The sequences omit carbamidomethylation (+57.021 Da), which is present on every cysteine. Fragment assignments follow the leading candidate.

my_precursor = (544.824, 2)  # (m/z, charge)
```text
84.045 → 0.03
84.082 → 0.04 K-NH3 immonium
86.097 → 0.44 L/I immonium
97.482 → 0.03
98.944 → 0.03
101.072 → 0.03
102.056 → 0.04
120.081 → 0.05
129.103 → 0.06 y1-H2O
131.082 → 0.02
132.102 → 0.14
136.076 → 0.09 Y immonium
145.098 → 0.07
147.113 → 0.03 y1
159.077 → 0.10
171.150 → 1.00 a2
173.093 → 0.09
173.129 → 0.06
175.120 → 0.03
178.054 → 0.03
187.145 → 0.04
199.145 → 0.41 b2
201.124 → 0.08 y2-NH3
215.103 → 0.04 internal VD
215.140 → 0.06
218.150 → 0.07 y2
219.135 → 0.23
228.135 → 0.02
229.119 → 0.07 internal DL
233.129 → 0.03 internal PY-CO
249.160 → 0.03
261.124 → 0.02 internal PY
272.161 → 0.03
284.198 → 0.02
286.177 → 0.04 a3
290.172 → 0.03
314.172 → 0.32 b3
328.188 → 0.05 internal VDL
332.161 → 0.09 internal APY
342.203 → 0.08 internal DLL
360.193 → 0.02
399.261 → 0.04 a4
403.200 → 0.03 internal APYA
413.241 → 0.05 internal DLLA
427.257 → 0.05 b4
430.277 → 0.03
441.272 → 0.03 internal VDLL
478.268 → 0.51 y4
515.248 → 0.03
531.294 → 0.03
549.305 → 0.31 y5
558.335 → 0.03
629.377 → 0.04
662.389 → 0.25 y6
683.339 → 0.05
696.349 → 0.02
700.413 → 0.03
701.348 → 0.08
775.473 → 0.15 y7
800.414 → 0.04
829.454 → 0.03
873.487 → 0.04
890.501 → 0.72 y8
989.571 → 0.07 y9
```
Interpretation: VVDLLAPYAK
Certainty: confident, 99%
Runners-up: nothing close
Modifications: none
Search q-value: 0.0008
Neutral mass: 1087.633 Da
Stretches of unproven order: P7-Y8

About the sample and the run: The enzyme used for digestion was trypsin. Mass spectrometer Q Exactive, fragmentation HCD.